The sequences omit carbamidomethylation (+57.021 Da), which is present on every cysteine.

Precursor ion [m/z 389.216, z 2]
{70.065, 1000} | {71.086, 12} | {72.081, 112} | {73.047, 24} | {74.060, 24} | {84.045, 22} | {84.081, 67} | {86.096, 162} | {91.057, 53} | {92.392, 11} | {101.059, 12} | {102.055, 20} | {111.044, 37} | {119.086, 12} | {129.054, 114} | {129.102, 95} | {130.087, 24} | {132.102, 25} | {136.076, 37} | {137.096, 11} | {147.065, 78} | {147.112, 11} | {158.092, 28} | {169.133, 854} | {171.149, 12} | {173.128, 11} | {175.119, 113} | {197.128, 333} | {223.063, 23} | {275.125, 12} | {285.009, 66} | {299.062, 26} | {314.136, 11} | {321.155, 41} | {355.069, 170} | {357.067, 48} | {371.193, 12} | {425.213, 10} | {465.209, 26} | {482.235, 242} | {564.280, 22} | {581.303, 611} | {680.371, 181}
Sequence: PVVGSYR
Confidence: 0.99
Next best: n/a
Mods: none; Chemical formula: C35H56N10O10; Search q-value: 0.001; Order not shown by the fragments: S5-Y6
Ion assignments: 70.065 Imm-P | 72.081 Imm-V | 136.076 Imm-Y | 158.092 y1-NH3 | 169.133 a2 | 175.119 y1 | 197.128 b2 | 321.155 y2-NH3 | 425.213 y3 | 465.209 y4-NH3 | 482.235 y4 | 564.280 y5-NH3 | 581.303 y5 | 680.371 y6

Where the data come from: The peptides come from proteins digested with trypsin.